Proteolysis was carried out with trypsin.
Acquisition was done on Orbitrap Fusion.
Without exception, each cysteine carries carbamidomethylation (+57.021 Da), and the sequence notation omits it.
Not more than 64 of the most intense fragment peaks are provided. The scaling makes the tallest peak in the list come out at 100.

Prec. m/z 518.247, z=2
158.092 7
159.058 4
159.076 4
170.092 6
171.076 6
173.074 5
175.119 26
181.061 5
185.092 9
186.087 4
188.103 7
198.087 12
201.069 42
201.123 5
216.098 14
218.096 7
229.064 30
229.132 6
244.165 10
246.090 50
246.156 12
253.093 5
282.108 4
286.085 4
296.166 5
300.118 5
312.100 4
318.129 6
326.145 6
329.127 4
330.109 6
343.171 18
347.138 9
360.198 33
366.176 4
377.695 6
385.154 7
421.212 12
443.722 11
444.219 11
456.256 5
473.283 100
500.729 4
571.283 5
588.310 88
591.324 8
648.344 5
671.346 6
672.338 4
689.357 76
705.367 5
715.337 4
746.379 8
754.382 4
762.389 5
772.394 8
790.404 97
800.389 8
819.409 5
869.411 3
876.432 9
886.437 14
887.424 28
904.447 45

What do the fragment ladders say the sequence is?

Given a precursor m/z of 518.247 and a charge of 2+, the neutral mass equals 1034.479 Da.

Take water plus a proton (19.018) as the start and read the y series from the C-terminus:
y1 175.119: +156.101 = R
y2 246.156: +71.037 = A
y3 360.198: +114.042 = N
y4 473.283: +113.085 = L/I
y5 588.310: +115.027 = D
y6 689.357: +101.047 = T
y7 790.404: +101.047 = T
y8 904.447: +114.043 = N
Difference between MH+ and the last y ion: 131.04 = M

b-ion ladder, read starting at the N-terminus, from a single proton (1.007):
b2 246.090: +245.083 = a gap consistent with M + N
b3 347.138: +101.048 = T

The peptide in the match is MNTTDINAR, at 1034.481 Da by calculation. The masses do not tell L from I, so that choice is not read from the ladders.

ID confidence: 99%
Fragment annotation: 158.092 (y1-NH3+), 175.119 (y1+), 186.087 (int NA), 218.096 (a2+), 229.064 (b2-NH3+), 229.132 (y2-NH3+), 246.090 (b2+), 246.156 (y2+), 300.118 (int TTD-H2O), 318.129 (int TTD), 329.127 (b3-H2O+), 330.109 (b3-NH3+), 343.171 (y3-NH3+), 347.138 (b3+), 360.198 (y3+), 443.722 (y8-H2O++), 444.219 (y8-NH3++), 456.256 (y4-NH3+), 473.283 (y4+), 571.283 (y5-NH3+), 588.310 (y5+), 671.346 (y6-H2O+), 689.357 (y6+), 772.394 (y7-H2O+), 790.404 (y7+), 886.437 (y8-H2O+), 887.424 (y8-NH3+), 904.447 (y8+)
Probably co-isolated: GTGGGGGPAFTR/2 at m/z 517.75, with 159.076 (b2+), 216.098 (b3+), 591.324 (y5+), 648.344 (y6+), 705.367 (y7+), 762.389 (y8+), 819.409 (y9+), 876.432 (y10+)